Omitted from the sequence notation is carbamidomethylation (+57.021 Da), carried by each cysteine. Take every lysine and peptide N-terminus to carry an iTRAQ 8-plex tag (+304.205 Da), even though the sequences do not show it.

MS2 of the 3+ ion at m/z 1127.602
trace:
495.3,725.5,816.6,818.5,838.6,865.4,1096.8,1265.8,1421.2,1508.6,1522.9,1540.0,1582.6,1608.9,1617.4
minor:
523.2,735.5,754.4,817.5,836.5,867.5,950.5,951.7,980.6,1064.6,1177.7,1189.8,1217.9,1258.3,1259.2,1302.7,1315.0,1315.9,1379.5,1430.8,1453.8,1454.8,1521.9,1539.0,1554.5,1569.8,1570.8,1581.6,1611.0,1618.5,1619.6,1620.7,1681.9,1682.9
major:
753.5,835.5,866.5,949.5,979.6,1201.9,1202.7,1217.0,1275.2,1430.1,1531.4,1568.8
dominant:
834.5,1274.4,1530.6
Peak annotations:
834.5 → y7+
949.5 → y8+ +D
1064.6 → y9+ +D
1177.7 → y10+ +L
1096.8 → y18++
1201.9 → y20++ +PL
1258.3 → y21++ +L
1315.0 → y22++ +L
1379.5 → y23++ +E
1430.1 → y24++ +T
523.2 → b1+ +W[Dioxidation]
753.5 → b3+ +TE
866.5 → b4+ +L
979.6 → b5+ +L
1189.8 → b7+ +PL
1302.7 → b8+ +I
1217.0 → b17++
1274.4 → b18++ +D
1554.5 → b23++
816.6 → y7-H2O+
817.5 → y7-NH3+
735.5 → b3-H2O+
495.3 → a1+
725.5 → a3+
838.6 → a4+
754.4 → b3+ iso1
818.5 → y7-NH3+ iso1
835.5 → y7+ iso1
867.5 → b4+ iso1
950.5 → y8+ iso1
980.6 → b5+ iso1
Ranked matches:
- W[Dioxidation]TELLPLIQQYQVVRLDDCGLTEVR (probable)
Modifications: dioxidation on W1 | Chemical formula: C143[13C]7H242N39[15N]O46S | Calculated mass: 3379.7753 Da | From protein: Ribonuclease inhibitor (Rnh1, P29315) | Neutral mass: 3379.784 Da

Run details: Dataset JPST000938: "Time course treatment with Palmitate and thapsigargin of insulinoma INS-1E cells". The biological source of the sample is Rattus rattus. Sample details: material: INS-1E insulinoma cells; strain: INS-1E. Enzyme: trypsin. Setup: LTQ Orbitrap Velos, CID. The fragment scans are low resolution (about ±0.5 m/z).